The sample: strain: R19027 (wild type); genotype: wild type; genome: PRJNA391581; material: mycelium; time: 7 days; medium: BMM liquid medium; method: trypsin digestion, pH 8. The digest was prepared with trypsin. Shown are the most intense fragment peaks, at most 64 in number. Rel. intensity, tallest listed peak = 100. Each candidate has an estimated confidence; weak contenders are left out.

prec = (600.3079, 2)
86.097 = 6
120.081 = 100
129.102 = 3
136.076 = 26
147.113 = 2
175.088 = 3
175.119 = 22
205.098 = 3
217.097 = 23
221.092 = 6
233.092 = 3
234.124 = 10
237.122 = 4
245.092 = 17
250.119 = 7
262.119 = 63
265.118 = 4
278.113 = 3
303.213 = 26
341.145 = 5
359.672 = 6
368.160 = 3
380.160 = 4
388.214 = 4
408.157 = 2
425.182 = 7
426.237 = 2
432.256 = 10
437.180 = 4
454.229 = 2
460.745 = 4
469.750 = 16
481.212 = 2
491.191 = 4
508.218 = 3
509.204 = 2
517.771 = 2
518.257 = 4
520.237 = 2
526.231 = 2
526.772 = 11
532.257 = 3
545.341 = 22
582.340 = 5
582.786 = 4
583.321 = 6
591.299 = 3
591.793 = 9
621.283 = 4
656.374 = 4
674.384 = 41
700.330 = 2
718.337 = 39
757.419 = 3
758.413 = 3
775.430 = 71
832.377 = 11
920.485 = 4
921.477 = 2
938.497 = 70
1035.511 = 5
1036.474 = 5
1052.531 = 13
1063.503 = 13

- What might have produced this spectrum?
  FNYTELEKR
Reliability: near certain

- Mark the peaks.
  175.119: y1
303.213: y2
432.256: y3
545.341: y4
674.384: y5
775.430: y6
938.497: y7
469.750: y7^2
1052.531: y8
526.772: y8^2
262.119: b2
425.182: b3
526.231: b4
656.374: y5-H2O
757.419: y6-H2O
920.485: y7-H2O
460.745: y7-H2O^2
1035.511: y8-NH3
517.771: y8-H2O^2
518.257: y8-NH3^2
245.092: b2-NH3
408.157: b3-NH3
508.218: b4-H2O
509.204: b4-NH3
234.124: a2
591.299: precursor-H2O^2
591.793: precursor-NH3^2
237.122: int. YT-CO
250.119: int. NY-CO
265.118: int. YT
278.113: int. NY
86.097: imm(L/I)
120.081: imm(F)
136.076: imm(Y)
Likely also present: YGFNPTEESR (2+, m/z 600.27): b2 221.092, b3 368.160, y4 520.237, y5 621.283, y6 718.337, y7 832.377, y9 1036.474